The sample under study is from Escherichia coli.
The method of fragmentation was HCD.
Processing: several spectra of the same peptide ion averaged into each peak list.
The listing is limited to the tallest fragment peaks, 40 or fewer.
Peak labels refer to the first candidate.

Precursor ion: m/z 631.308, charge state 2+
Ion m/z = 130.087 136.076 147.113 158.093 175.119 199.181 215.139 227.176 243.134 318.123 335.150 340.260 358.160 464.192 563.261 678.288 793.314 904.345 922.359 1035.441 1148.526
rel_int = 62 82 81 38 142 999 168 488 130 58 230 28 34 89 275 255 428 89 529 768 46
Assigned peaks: 175.119 is y1+, 335.150 is y2+, 464.192 is y3+, 563.261 is y4+, 678.288 is y5+, 793.314 is y6+, 922.359 is y7+, 1035.441 is y8+, 1148.526 is y9+, 227.176 is b2+, 340.260 is b3+, 158.093 is y1-NH3+, 318.123 is y2-NH3+, 904.345 is y7-H2O+, 199.181 is a2+, 215.139 is int IE-CO, 243.134 is int IE, 358.160 is int IED
Best match: LIIEDDVEC(cam)R
How sure: 99%
Next best: none in contention
Modifications: carbamidomethylation on C9
Elemental formula: C52H88N14O20S
Calculated mass: 1260.6020 Da
Matched intensity: 96%
Residues the ladder does not order: none